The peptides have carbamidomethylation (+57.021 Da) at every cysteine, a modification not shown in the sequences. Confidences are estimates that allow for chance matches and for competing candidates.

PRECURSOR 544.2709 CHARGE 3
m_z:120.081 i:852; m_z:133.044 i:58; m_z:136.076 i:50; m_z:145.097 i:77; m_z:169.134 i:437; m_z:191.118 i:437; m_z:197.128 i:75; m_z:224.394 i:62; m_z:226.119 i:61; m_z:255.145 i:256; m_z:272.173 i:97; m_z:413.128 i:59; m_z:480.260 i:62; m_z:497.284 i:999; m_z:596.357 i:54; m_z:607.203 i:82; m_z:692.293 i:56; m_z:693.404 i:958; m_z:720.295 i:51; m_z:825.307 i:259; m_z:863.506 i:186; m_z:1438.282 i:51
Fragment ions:
mz,ion
272.173,y2 +PR
497.284,y4 +PQ
596.357,y5 +V
693.404,y6 +P
863.506,y8 +GI
825.307,b7
255.145,y2-17
480.260,y4-17
191.118,a2
169.134,int PV-28
197.128,int PV
226.119,int PQ
120.081,imm. F
133.044,imm. C(cam)
Ranking:
1. AFCDHHGIPVPQPR	0.90
Modifications: only the fixed ones; Molecular formula: C72H107N23O19S; Monoisotopic mass: 1629.7834 Da; Precursor mass error: +4.6 ppm; Bonds covered: 6 of 13; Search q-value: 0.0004; From protein: MSC1 protein (SMACR_07332, A0A8S8ZCX6); Protein's organism: Sordaria macrospora; Precursor neutral mass: 1629.791 Da; Residues the ladder does not order: A1-H6, P11-Q12, P13-R14

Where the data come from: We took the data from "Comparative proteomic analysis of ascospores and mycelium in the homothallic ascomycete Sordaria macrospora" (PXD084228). Species sampled: Sordaria macrospora. Cleavage enzyme: trypsin. Mass spectrometer Q Exactive HF, fragmentation HCD.